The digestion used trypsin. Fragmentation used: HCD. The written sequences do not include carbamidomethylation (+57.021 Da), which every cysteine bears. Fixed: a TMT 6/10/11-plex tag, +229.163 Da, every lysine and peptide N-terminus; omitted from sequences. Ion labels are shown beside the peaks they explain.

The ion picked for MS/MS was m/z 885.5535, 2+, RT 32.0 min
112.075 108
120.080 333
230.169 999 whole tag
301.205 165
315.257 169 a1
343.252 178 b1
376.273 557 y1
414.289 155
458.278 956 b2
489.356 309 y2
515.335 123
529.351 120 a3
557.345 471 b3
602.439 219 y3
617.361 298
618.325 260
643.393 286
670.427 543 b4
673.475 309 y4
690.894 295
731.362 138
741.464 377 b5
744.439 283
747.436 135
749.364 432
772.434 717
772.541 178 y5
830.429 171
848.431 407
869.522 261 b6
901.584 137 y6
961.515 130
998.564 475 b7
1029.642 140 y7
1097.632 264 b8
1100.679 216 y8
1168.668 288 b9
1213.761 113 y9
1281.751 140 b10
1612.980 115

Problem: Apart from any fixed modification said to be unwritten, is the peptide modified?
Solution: The answer is no.

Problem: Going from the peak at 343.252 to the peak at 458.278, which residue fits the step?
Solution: The separation is 115.026, consistent with aspartate (D) at residue mass 115.027.

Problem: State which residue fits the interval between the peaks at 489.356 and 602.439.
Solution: Gap 113.083: leucine or isoleucine (L/I), residue mass 113.084.

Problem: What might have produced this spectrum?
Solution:
- LDVLAQEVALLK (confidence 0.99)

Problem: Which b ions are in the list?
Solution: b1, b2, b3, b4, b5, b6, b7, b8, b9 and b10.

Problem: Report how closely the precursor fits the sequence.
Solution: The expected m/z is 885.5607, making the error -8.1 ppm.